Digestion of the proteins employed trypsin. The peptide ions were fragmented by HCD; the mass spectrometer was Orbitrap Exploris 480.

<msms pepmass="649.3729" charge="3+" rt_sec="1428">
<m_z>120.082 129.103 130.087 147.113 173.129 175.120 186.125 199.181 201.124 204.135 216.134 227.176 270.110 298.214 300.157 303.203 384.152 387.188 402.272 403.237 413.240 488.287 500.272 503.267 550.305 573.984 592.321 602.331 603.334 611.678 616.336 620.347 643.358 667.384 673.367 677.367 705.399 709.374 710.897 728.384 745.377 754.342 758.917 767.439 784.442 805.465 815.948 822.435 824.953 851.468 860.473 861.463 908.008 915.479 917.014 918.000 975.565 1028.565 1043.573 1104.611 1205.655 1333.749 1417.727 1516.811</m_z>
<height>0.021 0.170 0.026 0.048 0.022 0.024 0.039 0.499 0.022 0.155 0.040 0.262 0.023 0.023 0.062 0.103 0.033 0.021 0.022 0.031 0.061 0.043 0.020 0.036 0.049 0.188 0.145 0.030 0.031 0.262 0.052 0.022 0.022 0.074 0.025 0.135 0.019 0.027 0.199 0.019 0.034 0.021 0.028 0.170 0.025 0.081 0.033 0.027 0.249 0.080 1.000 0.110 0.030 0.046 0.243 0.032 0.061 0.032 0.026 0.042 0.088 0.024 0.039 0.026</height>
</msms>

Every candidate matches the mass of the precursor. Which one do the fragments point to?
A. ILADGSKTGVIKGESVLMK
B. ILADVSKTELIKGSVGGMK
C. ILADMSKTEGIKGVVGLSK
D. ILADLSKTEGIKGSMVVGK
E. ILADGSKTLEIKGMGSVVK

D; ILADLSKTEGIKGSMVVGK.

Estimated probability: 99%
Fragment matches: 860.473 = y(17)++; 199.181 = a(2); 227.176 = b(2); 611.678 = y(18)+++; 824.953 = y(16)++; 917.014 = y(18)++; 710.897 = y(14)++; 573.984 = y(17)+++; 767.439 = y(15)++; 129.103 = y(1)-H2O; 204.135 = y(2); 677.367 = y(7); 303.203 = y(3); 1205.655 = y(12); 805.465 = y(8); 851.468 = y(17)-H2O++; 667.384 = y(13)++; 300.157 = internal LAD; 413.240 = b(4); 975.565 = y(10); 550.305 = y(16)+++; 147.113 = y(1); 488.287 = y(10)++; 1104.611 = y(11); 216.134 = internal SK; 186.125 = y(2)-H2O; 815.948 = y(16)-H2O++; 1028.565 = b(10); 603.334 = y(12)++; 403.237 = y(8)++; 602.331 = y(6)-H2O; 908.008 = y(18)-H2O++; 130.087 = y(1)-NH3; 1333.749 = y(13); 298.214 = b(3); 620.347 = y(6); 402.272 = y(4); 173.129 = internal LS-CO; 201.124 = internal LS; 387.188 = internal ADLS